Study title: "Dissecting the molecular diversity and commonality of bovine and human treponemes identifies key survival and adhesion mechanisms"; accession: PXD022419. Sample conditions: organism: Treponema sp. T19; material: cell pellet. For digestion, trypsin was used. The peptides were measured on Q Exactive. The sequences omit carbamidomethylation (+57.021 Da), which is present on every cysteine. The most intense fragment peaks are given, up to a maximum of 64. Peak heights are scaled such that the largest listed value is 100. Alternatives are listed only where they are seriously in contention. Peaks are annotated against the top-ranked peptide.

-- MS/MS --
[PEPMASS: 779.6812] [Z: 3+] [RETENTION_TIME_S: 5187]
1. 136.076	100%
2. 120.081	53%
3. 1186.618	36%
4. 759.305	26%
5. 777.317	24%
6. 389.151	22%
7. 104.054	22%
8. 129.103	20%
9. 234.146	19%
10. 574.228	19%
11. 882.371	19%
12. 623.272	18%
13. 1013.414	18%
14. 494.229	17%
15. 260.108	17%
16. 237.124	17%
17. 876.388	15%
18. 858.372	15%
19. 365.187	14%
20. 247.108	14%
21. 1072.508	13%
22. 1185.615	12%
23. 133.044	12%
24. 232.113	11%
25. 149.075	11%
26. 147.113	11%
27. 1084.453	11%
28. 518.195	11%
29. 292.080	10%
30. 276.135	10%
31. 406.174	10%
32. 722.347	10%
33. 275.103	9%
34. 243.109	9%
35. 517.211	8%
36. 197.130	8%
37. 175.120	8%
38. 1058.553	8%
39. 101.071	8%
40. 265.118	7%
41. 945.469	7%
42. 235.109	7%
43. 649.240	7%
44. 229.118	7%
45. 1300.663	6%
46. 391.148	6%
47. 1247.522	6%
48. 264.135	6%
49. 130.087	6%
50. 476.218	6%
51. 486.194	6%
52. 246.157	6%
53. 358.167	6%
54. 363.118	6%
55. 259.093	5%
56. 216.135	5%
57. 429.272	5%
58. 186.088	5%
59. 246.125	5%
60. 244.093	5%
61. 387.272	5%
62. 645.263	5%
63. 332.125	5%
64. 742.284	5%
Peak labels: immonium Y (136.076); b8-H2O (759.305); b8 (777.317); b4-NH3 (389.151); immonium M (104.054); y1-H2O (129.103); y2 (234.146); b6-NH3 (574.228); y7 (882.371); y5 (623.272); y8 (1013.414); y4 (494.229); internal-CV (260.108); internal-TY-CO (237.124); b9 (876.388); b9-H2O (858.372); y3 (365.187); internal-TY-H2O (247.108); b11-H2O (1072.508); immonium C(cam) (133.044); internal-CV-CO (232.113); y1 (147.113); y9 (1084.453); internal-CVEE (518.195); internal-MC (292.080); b4 (406.174); y6 (722.347); b2-NH3 (275.103); internal-GGQ (243.109); b5-NH3 (517.211); a1 (101.071); internal-TY (265.118); internal-YA (235.109); internal-VE (229.118); internal-MCV (391.148); y10 (1247.522); a2 (264.135); y1-NH3 (130.087); y4-H2O (476.218); internal-AMC (363.118); internal-EE (259.093); y2-H2O (216.135); internal-GQ (186.088); internal-GAD (244.093); b7-NH3 (645.263); b3-NH3 (332.125)
Assignment: QYGGQGADVLTYAMCVEEMSK - very strong, 99%
Formula: C98H153N25O35S3 | Monoisotopic mass: 2336.0123 Da | Share of listed intensity explained: 76% | Backbone bonds with an ion: 13 of 20 | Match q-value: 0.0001 | Protein: Cyclohex-1-ene-1-carbonyl-CoA dehydrogenase (HMPREF9195_00088, A0AA87THK4) | Order not shown by the fragments: Q1-G4, Q5-D8, L10-T11